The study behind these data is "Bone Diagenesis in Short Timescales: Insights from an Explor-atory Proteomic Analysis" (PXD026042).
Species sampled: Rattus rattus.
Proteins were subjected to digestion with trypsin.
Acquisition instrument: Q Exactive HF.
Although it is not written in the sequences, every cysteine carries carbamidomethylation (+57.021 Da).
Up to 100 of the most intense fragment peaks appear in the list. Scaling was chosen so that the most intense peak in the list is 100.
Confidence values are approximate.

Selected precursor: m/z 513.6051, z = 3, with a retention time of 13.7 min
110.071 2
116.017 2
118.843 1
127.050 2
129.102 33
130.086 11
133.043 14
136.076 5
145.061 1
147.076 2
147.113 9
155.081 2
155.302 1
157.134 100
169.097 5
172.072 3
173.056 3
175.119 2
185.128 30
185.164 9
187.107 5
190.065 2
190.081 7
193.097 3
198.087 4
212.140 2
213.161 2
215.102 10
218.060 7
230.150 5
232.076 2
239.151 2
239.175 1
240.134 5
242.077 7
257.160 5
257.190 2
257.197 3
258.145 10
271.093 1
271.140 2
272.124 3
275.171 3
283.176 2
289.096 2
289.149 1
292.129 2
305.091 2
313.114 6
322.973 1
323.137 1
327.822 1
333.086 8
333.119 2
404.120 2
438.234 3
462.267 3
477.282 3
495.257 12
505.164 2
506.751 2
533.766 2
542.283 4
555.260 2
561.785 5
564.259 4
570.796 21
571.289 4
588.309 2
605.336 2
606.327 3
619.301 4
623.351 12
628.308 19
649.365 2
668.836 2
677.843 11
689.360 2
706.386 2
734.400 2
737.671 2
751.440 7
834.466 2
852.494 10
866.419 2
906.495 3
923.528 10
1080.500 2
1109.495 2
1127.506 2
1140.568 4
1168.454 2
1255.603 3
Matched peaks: 147.113 y1 +K | 275.171 y2 +Q | 438.234 y3 +Y | 495.257 y4 +G | 623.351 y5 +K | 751.440 y6 +K | 852.494 y7 +T | 923.528 y8 +A | 462.267 y8++ | 542.283 y9++ +C | 1140.568 y10 +G | 570.796 y10++ | 1255.603 y11 +D | 628.308 y11++ | 677.843 y12++ +V | 185.128 b2 +AL | 129.102 y1-H2O | 130.086 y1-NH3 | 257.160 y2-H2O | 258.145 y2-NH3 | 606.327 y5-NH3 | 906.495 y8-NH3 | 533.766 y9-NH3++ | 561.785 y10-H2O++ | 619.301 y11-H2O++ | 668.836 y12-H2O++ | 157.134 a2 | 145.061 int(DG-CO) | 173.056 int(DG) | 185.164 int(LV-CO) | 187.107 int(VD-CO) | 190.065 int(GC-CO) | 212.140 int(TK-H2O) | 213.161 int(LV) | 215.102 int(VD) | 218.060 int(GC) | 230.150 int(TK) | 232.076 int(CA) | 257.197 int(KK) | 272.124 int(VDG) | 289.096 int(GCA) | 292.129 int(YQ) | 333.086 int(DGC) | 404.120 int(DGCA) | 477.282 int(KKGY) | 133.043 imm. C(cam) | 136.076 imm. Y
Assignment: ALVDGCATKKGYQK
Match confidence: 0.99
Formula: C66H111N19O21S
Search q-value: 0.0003
Measured neutral mass: 1537.793 Da
Residues whose order the peaks leave open: A1-L2